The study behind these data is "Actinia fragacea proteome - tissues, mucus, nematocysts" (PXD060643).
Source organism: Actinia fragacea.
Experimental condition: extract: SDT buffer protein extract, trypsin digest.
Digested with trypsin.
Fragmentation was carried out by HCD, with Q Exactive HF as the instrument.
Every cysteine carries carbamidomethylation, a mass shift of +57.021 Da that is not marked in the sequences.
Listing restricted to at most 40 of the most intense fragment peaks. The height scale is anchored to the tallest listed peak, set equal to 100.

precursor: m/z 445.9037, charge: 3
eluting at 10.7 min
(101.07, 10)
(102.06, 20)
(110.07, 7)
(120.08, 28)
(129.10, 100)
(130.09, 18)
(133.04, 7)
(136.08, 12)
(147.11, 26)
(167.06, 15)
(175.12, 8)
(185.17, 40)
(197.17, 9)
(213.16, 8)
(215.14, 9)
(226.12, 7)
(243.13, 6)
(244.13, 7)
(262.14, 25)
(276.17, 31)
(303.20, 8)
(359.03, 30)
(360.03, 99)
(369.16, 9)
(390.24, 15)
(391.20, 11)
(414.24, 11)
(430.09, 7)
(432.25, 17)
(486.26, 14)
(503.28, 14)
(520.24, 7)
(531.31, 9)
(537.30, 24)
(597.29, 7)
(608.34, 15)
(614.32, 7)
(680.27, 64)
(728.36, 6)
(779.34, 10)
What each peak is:
m/z 147.11: y1 +K
m/z 262.14: y2 +D
m/z 390.24: y3 +K
m/z 537.30: y4 +F
m/z 608.34: y5 +A
m/z 486.26: b4
m/z 614.32: b5 +Q
m/z 728.36: b6 +N
m/z 129.10: y1-H2O
m/z 130.09: y1-NH3
m/z 244.13: y2-H2O
m/z 597.29: b5-NH3
m/z 391.20: b7-H2O^2
m/z 101.07: immonium Q
m/z 102.06: immonium E
m/z 120.08: immonium F
Best hit: KLEDQNAFKDK (0.99)
Modified residues: none | Elemental formula: C58H94N16O20 | Calculated monoisotopic mass: 1334.6830 Da | Precursor error: +4.7 ppm | Share of listed intensity explained: 43% | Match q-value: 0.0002 | Protein: Major antigen-like (LOC116302483, A0A6P8IMP2) | Location: 2678-2688 | Measured neutral mass: 1334.689 Da | Stretches of unproven order: K1-D4